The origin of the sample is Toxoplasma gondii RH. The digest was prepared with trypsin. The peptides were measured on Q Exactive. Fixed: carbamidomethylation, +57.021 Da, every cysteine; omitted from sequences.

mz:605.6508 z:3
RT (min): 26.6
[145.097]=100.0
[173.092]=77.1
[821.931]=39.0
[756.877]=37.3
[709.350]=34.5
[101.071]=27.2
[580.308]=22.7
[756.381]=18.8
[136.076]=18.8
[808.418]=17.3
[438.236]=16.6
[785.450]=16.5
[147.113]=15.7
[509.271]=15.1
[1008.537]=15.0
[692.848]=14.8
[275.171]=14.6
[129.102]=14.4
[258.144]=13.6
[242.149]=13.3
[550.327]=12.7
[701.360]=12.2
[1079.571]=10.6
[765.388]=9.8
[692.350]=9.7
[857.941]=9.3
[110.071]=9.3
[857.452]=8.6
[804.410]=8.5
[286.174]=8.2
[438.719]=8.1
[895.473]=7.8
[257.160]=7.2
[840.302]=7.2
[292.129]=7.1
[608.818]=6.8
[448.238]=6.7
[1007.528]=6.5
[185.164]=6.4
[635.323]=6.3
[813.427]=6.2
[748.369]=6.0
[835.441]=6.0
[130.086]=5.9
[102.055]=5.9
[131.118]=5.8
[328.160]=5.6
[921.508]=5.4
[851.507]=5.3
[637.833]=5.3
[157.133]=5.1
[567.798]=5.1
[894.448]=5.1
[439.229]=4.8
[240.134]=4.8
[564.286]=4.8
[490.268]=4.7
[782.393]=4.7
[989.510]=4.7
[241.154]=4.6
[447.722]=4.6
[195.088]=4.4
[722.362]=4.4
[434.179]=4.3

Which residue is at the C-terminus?
That is lysine (K).

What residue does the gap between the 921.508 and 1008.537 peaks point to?
For a gap of 87.029, the match is serine (S), with residue mass 87.032.

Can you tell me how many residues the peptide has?
Number of residues: 17.

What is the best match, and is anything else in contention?
1) TALQQGHASLVEAAYQK [99%]

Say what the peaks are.
- 145.10: a(2)
- 173.09: b(2)
- 821.93: y(15)++
- 756.88: y(14)-NH3++
- 709.35: y(6)
- 101.07: immonium Q
- 580.31: y(5)
- 756.38: y(14)-H2O++
- 136.08: immonium Y
- 808.42: y(7)
- 438.24: y(3)
- 147.11: y(1)
- 509.27: y(4)
- 1008.54: y(9)
- 692.85: y(13)-NH3++
- 275.17: y(2)
- 129.10: y(1)-H2O
- 258.14: y(2)-NH3
- 242.15: internal-LQ
- 701.36: y(13)++
- 1079.57: y(10)
- 765.39: y(14)++
- 692.35: y(13)-H2O++
- 110.07: immonium H
- 857.45: y(16)++
- 286.17: b(3)
- 438.72: b(9)-H2O++
- 257.16: y(2)-H2O
- 292.13: internal-YQ
- 608.82: y(11)++
- 1007.53: b(10)
- 130.09: y(1)-NH3
- 102.06: immonium E
- 921.51: y(8)
- 894.45: b(9)
- 989.51: b(10)-H2O
- 447.72: b(9)++
- 195.09: internal-GH

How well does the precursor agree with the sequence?
Calculated m/z: 605.6514; error: -0.9 ppm.

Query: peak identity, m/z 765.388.
m/z 765.388 is assigned as y(14)++, that is, the last 14 residues (QQGHASLVEAAYQK), charge 2+.

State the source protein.
Coatomer alpha subunit, putative (BN1205_090650, B9QK32), residues 736 to 752.